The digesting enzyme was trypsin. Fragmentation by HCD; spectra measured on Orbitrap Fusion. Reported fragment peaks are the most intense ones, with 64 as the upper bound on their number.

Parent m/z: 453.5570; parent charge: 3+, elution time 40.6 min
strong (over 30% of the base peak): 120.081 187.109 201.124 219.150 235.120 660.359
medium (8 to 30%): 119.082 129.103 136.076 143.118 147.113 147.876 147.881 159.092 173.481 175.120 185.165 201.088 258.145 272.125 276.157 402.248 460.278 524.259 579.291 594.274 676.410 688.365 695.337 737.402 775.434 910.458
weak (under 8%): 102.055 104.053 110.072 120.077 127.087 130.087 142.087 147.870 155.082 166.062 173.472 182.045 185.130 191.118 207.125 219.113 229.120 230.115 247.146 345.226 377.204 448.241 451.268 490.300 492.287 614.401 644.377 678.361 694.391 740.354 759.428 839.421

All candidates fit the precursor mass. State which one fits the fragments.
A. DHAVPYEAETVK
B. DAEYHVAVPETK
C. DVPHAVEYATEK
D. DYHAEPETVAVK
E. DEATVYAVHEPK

Choice C, DVPHAVEYATEK. b and y ion matches: 2 for A, 2 for B, 8 for C, 1 for D and 2 for E.

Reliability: very high
Assigned peaks: 102.055 -> immonium E | 110.072 -> immonium H | 129.103 -> y1-H2O | 130.087 -> y1-NH3 | 136.076 -> immonium Y | 147.113 -> y1 | 187.109 -> a2 | 258.145 -> y2-H2O | 276.157 -> y2 | 377.204 -> y3 | 448.241 -> y4 | 524.259 -> y9²⁺ | 594.274 -> y5-NH3 | 740.354 -> y6 | 839.421 -> y7 | 910.458 -> y8